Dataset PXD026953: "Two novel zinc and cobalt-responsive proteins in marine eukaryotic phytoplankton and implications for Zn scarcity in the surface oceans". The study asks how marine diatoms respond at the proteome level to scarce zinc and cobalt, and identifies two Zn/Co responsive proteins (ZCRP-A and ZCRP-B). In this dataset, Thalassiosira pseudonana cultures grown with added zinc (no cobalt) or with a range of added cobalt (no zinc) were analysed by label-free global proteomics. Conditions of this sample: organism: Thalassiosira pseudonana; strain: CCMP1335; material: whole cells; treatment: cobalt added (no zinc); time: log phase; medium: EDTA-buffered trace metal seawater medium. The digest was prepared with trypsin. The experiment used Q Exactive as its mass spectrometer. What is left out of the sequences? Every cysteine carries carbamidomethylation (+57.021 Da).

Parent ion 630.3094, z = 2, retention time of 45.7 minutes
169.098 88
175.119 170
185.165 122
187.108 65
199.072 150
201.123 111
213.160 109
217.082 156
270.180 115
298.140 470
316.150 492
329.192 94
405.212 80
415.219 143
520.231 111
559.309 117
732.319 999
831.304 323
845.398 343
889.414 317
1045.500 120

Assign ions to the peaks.
175.119 is y_1, 405.212 is y_3, 520.231 is y_4, 732.319 is y_6, 845.398 is y_7, 187.108 is b_2, 316.150 is b_3, 415.219 is b_4, 169.098 is b_2-H2O, 298.140 is b_3-H2O, 185.165 is int VI-CO, 199.072 is int SE-H2O, 213.160 is int VI, 217.082 is int SE

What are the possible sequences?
{"VSEVIPDDTER": "99%"}

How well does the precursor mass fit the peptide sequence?
Calculation gives m/z 630.3093, hence an error of +0.1 ppm.

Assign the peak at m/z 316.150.
It is b_3 at m/z 316.150: the first 3 residues (VSE), charge 1+.

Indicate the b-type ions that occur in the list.
b2, b3 and b4.